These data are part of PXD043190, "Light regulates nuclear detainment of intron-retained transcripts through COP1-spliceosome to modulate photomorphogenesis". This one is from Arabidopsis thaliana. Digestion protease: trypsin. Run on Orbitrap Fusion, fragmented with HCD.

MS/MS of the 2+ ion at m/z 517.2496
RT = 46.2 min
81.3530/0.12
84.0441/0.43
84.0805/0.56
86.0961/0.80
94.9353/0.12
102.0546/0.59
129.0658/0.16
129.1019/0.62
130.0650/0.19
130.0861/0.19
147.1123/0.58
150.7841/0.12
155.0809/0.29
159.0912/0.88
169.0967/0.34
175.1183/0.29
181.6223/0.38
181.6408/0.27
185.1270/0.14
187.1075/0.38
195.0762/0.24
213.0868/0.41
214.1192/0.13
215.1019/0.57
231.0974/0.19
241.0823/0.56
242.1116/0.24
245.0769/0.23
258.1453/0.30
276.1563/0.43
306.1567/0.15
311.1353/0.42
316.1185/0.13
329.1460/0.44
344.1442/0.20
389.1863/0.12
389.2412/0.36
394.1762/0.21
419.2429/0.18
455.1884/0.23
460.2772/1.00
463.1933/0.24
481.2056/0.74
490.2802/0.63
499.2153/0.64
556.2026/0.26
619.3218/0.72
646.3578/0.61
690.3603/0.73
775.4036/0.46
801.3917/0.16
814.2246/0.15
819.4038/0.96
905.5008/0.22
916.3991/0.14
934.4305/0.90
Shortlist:
1) VDEAEALMR (confidence 0.99)
PTMs: none; Calculated monoisotopic mass: 1032.4910 Da; Error: -6.1 ppm; Cleavages seen: 8 of 8; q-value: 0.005; Observed mass: 1032.485 Da; Residues whose order the peaks leave open: none
Ions assigned: 84.0441 -> E-H2O immonium, 86.0961 -> L/I immonium, 102.0546 -> E immonium, 175.1183 -> y1, 187.1075 -> a2, 215.1019 -> b2, 306.1567 -> y2, 344.1442 -> b3, 419.2429 -> y3, 490.2802 -> y4, 619.3218 -> y5, 690.3603 -> y6, 801.3917 -> y7-H2O, 819.4038 -> y7, 934.4305 -> y8